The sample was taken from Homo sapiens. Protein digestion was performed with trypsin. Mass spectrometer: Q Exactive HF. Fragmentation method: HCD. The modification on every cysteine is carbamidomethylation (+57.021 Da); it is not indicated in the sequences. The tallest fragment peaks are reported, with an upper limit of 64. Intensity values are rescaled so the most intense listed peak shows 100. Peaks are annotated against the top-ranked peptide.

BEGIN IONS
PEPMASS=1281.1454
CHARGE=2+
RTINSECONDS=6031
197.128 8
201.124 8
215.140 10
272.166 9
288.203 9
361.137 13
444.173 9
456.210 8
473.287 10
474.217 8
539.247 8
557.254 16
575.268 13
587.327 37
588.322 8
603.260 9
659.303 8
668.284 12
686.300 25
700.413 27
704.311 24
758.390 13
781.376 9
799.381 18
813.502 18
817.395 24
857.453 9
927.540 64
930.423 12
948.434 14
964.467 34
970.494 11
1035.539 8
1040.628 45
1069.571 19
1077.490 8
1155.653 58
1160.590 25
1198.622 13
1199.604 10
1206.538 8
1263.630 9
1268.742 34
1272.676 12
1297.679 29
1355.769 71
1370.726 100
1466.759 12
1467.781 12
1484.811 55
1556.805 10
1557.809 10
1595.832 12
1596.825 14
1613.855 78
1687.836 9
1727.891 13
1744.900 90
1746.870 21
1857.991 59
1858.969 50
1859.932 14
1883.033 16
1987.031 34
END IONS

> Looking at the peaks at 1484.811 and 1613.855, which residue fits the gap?
They sit 129.044 apart, and that matches glutamate (E) (residue mass 129.043).

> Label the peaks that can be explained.
197.128 = internal TL-H2O; 201.124 = internal SL; 215.140 = internal TL; 288.203 = y2; 361.137 = b4; 444.173 = b5-H2O; 473.287 = y4; 557.254 = b6-H2O; 575.268 = b6; 587.327 = y5; 686.300 = b7-H2O; 700.413 = y6; 704.311 = b7; 799.381 = b8-H2O; 813.502 = y7; 817.395 = b8; 927.540 = y8; 930.423 = b9-H2O; 948.434 = b9; 1040.628 = y9; 1077.490 = b10; 1155.653 = y10; 1206.538 = b11; 1268.742 = y11; 1355.769 = y12; 1467.781 = y13-NH3; 1484.811 = y13; 1595.832 = y14-H2O; 1596.825 = y14-NH3; 1613.855 = y14; 1727.891 = y15-NH3; 1744.900 = y15; 1857.991 = y16; 1987.031 = y17

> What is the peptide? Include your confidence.
TSGDTLELMEESLDINLLNNAIR [very high]

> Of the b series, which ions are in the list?
b4, b6, b7, b8, b9, b10 and b11.

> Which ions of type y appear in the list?
y2, y4, y5, y6, y7, y8, y9, y10, y11, y12, y13, y14, y15, y16 and y17.